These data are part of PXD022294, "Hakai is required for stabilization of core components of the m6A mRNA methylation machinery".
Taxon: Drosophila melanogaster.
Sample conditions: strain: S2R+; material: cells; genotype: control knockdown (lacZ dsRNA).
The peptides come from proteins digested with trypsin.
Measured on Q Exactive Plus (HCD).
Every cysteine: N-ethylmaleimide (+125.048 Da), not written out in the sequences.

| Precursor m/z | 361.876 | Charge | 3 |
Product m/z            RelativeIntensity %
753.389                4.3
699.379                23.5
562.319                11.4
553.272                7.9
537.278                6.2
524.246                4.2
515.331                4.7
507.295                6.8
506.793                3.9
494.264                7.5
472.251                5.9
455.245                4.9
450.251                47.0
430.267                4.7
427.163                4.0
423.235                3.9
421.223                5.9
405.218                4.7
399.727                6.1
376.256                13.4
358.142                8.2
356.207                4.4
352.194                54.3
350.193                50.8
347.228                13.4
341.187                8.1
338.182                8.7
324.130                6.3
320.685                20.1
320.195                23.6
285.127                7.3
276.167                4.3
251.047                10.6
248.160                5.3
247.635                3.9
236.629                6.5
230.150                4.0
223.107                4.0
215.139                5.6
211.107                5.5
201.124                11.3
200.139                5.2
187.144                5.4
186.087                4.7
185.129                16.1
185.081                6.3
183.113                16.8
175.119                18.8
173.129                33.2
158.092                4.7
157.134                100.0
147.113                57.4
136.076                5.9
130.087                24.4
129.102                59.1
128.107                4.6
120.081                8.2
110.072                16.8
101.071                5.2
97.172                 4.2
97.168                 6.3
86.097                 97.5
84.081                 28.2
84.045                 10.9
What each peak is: {"y1+ +K": 147.113, "y3+ +TK": 376.256, "y5+ +AD": 562.319, "y6+ +H": 699.379, "y6++": 350.193, "y7++ +V": 399.727, "y8++ +T": 450.251, "y9++ +I": 506.793, "b2+ +AI": 185.129, "y1-H2O+": 129.102, "y1-NH3+": 130.087, "y6-H2O++": 341.187, "a2+": 157.134, "int(TV-CO)": 173.129, "int(TV-H2O)": 183.113, "int(IT-CO)": 187.144, "int(TV)": 201.124, "int(IT)": 215.139, "int(TK)": 230.150, "int(HAD)": 324.130, "int(TVH)": 338.182, "Imm-K-NH3": 84.081, "Imm-L/I": 86.097, "Imm-H": 110.072}
Ranked matches:
* AITVHADTKK, probability 98%
Modifications: none; Calculated mass: 1082.6084 Da; Matched intensity: 66%; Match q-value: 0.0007; Observed mass: 1082.606 Da; Order taken from the database: A6-D7, T8-K9